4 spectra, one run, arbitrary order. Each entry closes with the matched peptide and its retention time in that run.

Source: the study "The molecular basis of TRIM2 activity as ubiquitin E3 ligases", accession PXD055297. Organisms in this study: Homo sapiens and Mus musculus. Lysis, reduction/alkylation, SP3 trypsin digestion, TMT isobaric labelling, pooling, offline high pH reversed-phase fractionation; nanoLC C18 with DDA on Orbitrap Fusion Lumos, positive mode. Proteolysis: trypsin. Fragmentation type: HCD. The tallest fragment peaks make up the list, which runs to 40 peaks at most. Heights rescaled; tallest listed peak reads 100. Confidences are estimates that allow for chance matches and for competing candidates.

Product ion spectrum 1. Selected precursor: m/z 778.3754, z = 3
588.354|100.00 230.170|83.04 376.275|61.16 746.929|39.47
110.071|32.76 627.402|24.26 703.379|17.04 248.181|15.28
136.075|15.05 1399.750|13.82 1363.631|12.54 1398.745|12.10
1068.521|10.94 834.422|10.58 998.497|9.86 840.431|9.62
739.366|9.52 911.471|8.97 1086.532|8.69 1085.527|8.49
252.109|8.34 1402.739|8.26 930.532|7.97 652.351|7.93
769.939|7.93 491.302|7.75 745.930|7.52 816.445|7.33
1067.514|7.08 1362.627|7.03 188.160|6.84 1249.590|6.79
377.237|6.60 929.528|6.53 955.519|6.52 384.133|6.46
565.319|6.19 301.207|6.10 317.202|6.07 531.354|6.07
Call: (+229.16)-FTSSSTASSYNHMDPDK(+229.16) (secure, 99%)
Explained peaks:
* 110.071 = imm. H
* 136.075 = imm. Y
* 230.170 = cleaved tag
* 252.109 = int NH
* 376.275 = y1
* 377.237 = b1
* 384.133 = int HMD
* 491.302 = y2
* 565.319 = b3
* 588.354 = y3
* 652.351 = b4
* 703.379 = y4
* 834.422 = y5
* 840.431 = b6
* 911.471 = b7
* 998.497 = b8
* 1067.514 = b9-H2O
* 1085.527 = b9
* 1086.532 = b9 isotope
* 1362.627 = b11
RT: 43.1 min

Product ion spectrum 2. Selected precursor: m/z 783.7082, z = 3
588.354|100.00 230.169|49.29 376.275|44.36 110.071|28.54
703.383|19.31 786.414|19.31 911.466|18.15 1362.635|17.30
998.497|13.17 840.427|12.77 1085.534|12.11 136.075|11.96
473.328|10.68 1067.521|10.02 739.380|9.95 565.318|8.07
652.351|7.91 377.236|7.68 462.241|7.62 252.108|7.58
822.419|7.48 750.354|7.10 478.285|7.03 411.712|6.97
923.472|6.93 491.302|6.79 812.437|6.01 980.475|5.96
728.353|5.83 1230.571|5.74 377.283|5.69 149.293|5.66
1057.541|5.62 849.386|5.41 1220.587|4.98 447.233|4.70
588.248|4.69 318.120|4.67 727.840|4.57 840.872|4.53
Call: (+229.16)-FTSSSTASSYNHM(+15.99)DPDK(+229.16) (secure, 99%)
Explained peaks:
* 110.071 = imm. H
* 136.075 = imm. Y
* 230.169 = cleaved tag
* 252.108 = int NH
* 376.275 = y1
* 377.236 = b1
* 478.285 = b2
* 491.302 = y2
* 565.318 = b3
* 588.354 = y3
* 652.351 = b4
* 703.383 = y4
* 739.380 = b5
* 750.354 = b12^2+
* 786.414 = y5-CH4SO
* 812.437 = a6
* 822.419 = b6-H2O
* 840.427 = b6
* 840.872 = y13-NH3^2+
* 849.386 = y13^2+
* 911.466 = b7
* 923.472 = y6-CH4SO
* 998.497 = b8
* 1057.541 = a9
* 1067.521 = b9-H2O
* 1085.534 = b9
* 1230.571 = b10-H2O
* 1362.635 = b11
RT: 32.5 min

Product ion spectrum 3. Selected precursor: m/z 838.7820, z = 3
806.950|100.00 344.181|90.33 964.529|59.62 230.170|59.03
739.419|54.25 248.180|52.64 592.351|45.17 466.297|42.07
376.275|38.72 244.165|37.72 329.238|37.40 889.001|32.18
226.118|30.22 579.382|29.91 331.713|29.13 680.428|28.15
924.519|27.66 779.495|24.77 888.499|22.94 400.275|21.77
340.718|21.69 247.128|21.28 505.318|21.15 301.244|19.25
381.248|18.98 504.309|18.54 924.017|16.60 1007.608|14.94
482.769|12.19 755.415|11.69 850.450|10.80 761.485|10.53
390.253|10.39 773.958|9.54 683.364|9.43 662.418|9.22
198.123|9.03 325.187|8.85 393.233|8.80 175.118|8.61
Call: (+229.16)-VHITVLDENDNAPQFSEK(+229.16) (secure, 99%)
Explained peaks:
* 198.123 = int PQ-CO
* 226.118 = int PQ
* 230.170 = cleaved tag
* 301.244 = a1
* 329.238 = b1
* 331.713 = b4-H2O^2+
* 340.718 = b4^2+
* 376.275 = y1
* 381.248 = b5-H2O^2+
* 390.253 = b5^2+
* 466.297 = b2
* 482.769 = y6^2+
* 504.309 = b7^2+
* 505.318 = y2
* 579.382 = b3
* 592.351 = y3
* 662.418 = b4-H2O
* 680.428 = b4
* 683.364 = b10^2+
* 739.419 = y4
* 761.485 = b5-H2O
* 779.495 = b5
* 850.450 = y5-NH3
* 964.529 = y6
* 1007.608 = b7
RT: 64.5 min

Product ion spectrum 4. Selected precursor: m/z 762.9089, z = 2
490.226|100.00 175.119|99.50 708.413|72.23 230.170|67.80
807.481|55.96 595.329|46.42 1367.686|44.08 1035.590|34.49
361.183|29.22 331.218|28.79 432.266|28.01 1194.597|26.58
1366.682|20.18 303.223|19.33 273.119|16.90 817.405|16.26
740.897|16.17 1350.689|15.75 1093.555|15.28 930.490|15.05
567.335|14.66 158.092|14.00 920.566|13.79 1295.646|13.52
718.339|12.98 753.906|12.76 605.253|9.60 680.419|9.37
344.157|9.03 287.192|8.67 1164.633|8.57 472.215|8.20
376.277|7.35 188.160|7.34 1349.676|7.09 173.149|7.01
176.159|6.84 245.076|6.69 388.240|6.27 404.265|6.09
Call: (+229.16)-TTYLVLDEADR (secure, 99%)
Explained peaks:
* 158.092 = y1-NH3
* 175.119 = y1
* 230.170 = cleaved tag
* 245.076 = int DE
* 273.119 = y2-NH3
* 303.223 = a1
* 331.218 = b1
* 344.157 = y3-NH3
* 361.183 = y3
* 432.266 = b2
* 472.215 = y4-H2O
* 490.226 = y4
* 567.335 = a3
* 595.329 = b3
* 605.253 = y5
* 680.419 = a4
* 708.413 = b4
* 718.339 = y6
* 753.906 = precursor-H2O^2+
* 807.481 = b5
* 817.405 = y7
* 920.566 = b6
* 930.490 = y8
* 1035.590 = b7
* 1093.555 = y9
* 1164.633 = b8
* 1194.597 = y10
* 1350.689 = b10
RT: 60.5 min